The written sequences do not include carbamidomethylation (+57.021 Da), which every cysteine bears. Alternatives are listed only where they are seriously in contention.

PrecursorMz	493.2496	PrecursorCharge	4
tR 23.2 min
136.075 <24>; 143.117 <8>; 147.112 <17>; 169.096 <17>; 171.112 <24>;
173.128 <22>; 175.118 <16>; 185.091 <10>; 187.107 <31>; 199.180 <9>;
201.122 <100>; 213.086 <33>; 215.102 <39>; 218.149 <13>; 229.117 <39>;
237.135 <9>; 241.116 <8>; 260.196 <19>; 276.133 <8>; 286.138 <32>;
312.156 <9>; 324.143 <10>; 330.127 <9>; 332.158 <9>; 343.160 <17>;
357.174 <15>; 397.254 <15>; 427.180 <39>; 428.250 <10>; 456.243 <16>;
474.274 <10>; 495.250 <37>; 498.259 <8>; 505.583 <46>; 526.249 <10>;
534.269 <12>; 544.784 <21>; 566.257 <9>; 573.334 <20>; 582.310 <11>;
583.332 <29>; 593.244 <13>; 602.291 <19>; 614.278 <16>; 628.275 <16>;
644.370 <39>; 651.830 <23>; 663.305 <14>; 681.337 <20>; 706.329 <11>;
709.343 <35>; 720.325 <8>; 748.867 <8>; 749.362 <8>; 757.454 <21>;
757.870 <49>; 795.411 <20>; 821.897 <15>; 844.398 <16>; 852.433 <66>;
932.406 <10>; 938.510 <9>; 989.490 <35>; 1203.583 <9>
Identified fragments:
- 147.112: y1 +K
- 260.196: y2 +L
- 397.254: y3 +H
- 583.332: y4 +W
- 795.411: y6 +PD
- 852.433: y7 +G
- 989.490: y8 +H
- 495.250: y8++
- 544.784: y9++ +V
- 1203.583: y10 +D
- 602.291: y10++
- 651.830: y11++ +V
- 709.343: y12++ +D
- 757.870: y13++ +P
- 505.583: y13+++
- 821.897: y15++ +GA
- 215.102: b2 +VD
- 456.243: b5 +IGA
- 681.337: y5-NH3
- 748.867: y13-H2O++
- 749.362: y13-NH3++
- 187.107: a2
- 428.250: a5
- 143.117: internal IG-CO
- 169.096: internal AP
- 171.112: internal IG
- 185.091: internal PD-CO
- 201.122: internal DI-CO
- 213.086: internal PD
- 229.117: internal DI
- 237.135: internal VH
- 286.138: internal DIG
- 312.156: internal PDV
- 324.143: internal WH
- 330.127: internal DVD
- 357.174: internal DIGA
- 427.180: internal PDVD
- 526.249: internal PDVDV
- 663.305: internal PDVDVH
Candidate peptides:
#1 VDIGAPDVDVHGPDWHLK (prob. 0.99)
Modifications: none | Chemical formula: C89H132N24O27 | Calculated monoisotopic mass: 1968.9694 Da | Precursor error: -0.0 ppm | Share of listed intensity explained: 73% | Bonds covered: 14 of 17 | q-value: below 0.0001 | Residues the ladder does not order: V1-D2, G4-A5, P13-D14

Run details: The sample was prepared from Canis lupus lupus. The study tests whether an injectable silk fibroin hydrogel containing magnetic nanohydroxyapatite and/or osteogenic growth peptide promotes osteogenic differentiation of canine periodontal ligament stem cells. Proteomics of cells cultured with the different hydrogel formulations was used to identify the signalling pathways involved. Sample details: material: periodontal ligament stem cells. Digestion protease: trypsin. Instrument of acquisition: Q Exactive.